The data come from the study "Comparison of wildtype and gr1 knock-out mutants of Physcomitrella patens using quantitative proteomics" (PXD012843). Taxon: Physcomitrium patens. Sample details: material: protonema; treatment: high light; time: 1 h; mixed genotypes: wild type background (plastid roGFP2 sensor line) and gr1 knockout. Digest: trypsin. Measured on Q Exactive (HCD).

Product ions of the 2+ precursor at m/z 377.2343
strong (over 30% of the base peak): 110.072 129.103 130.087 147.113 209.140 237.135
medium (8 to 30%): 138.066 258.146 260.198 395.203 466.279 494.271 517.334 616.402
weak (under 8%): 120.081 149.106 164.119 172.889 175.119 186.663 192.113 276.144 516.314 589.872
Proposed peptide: HVSAVLK (prob. 0.99)
Calculated monoisotopic mass: 752.4545 Da | Error: -0.6 ppm | Backbone bonds with an ion: 5 of 6 | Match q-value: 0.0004 | Precursor neutral mass: 752.454 Da | Stretches of unproven order: S3-A4
Peak labels:
147.113  y1
260.198  y2
517.334  y5
616.402  y6
237.135  b2
395.203  b4
494.271  b5
129.103  y1-H2O
130.087  y1-NH3
209.140  a2
466.279  a5
258.146  int VSA
110.072  Imm-H